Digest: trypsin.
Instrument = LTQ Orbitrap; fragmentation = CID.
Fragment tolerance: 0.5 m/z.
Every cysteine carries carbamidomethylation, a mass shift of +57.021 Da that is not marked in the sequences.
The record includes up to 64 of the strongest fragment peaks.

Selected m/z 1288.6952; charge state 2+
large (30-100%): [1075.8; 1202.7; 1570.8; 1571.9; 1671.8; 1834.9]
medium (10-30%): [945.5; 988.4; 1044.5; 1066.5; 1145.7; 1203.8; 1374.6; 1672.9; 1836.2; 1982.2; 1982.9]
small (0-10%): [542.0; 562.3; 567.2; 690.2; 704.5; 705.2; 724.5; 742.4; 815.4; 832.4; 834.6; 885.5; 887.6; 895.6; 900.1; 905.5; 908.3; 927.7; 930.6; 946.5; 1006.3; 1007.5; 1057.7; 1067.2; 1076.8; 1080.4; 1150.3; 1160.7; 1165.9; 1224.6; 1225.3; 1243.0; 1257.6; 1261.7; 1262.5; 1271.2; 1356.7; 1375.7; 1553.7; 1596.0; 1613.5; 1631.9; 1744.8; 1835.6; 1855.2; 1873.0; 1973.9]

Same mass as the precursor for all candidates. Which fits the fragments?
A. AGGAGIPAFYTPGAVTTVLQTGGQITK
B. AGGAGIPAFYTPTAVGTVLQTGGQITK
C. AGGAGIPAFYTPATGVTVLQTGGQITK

Best fit: B

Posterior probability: 99%
Ions assigned:
a(8) 567.2
y(7) 704.5
b(9)-H2O 724.5
b(9) 742.4
y(8)-NH3 815.4
y(8) 832.4
b(10) 905.5
y(9) 945.5
y(9) M+1 946.5
b(11)-H2O 988.4
b(11) 1006.3
y(10) 1044.5
y(21)-H2O++ 1066.5
y(21)++ 1075.8
y(11) 1145.7
y(23)++ 1160.7
y(12) 1202.7
y(12) M+1 1203.8
y(25)++ 1224.6
b(14)-H2O 1257.6
b(15)-H2O 1356.7
b(15) 1374.6
b(15) M+1 1375.7
y(16) 1570.8
y(16) M+1 1571.9
b(18) 1631.9
y(17) 1671.8
y(17) M+1 1672.9
b(19) 1744.8
y(18) 1834.9
b(20) 1873.0
b(21) 1973.9
y(19) 1982.2